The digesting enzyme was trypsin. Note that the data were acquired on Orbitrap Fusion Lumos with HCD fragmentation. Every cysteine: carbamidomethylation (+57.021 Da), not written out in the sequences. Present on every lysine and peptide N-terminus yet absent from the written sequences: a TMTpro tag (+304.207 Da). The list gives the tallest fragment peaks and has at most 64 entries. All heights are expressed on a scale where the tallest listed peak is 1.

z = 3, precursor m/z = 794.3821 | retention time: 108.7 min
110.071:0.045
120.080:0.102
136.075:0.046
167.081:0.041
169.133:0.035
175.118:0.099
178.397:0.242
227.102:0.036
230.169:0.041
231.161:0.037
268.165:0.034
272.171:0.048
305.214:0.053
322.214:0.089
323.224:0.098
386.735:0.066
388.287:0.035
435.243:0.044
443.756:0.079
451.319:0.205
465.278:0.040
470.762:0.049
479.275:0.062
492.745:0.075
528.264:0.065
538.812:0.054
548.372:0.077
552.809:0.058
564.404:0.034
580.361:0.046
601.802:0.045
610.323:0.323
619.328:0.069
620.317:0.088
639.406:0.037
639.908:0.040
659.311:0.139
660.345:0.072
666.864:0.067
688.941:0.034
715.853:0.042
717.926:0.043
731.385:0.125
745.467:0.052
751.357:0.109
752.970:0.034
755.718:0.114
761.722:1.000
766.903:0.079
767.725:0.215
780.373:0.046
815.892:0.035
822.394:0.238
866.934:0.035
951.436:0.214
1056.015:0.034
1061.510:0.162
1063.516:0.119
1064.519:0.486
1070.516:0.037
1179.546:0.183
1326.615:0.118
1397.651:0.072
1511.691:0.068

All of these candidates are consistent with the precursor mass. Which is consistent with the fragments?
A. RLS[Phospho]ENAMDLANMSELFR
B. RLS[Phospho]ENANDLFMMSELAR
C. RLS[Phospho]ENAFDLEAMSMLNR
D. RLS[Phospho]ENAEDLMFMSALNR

C, namely RLS[Phospho]ENAFDLEAMSMLNR.

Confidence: 0.99
Annotated peaks: 120.080 imm F | 175.118 y1 | 231.161 b1 2+ | 305.214 intact tag | 322.214 b3-H3PO4 2+ | 386.735 b4-H3PO4 2+ | 443.756 b5-H3PO4 2+ | 479.275 b6-H3PO4 2+ | 492.745 b5 2+ | 528.264 b6 2+ | 552.809 b7-H3PO4 2+ | 601.802 b7 2+ | 610.323 b8-H3PO4 2+ | 620.317 y5 | 659.311 b8 2+ | 666.864 b9-H3PO4 2+ | 715.853 b9 2+ | 731.385 b10-H3PO4 2+ | 751.357 y6 | 761.722 prec-H3PO4 3+ | 766.903 b11-H3PO4 2+ | 780.373 b10 2+ | 815.892 b11 2+ | 822.394 y7 | 951.436 y8 | 1064.519 y9 | 1179.546 y10 | 1326.615 y11 | 1397.651 y12 | 1511.691 y13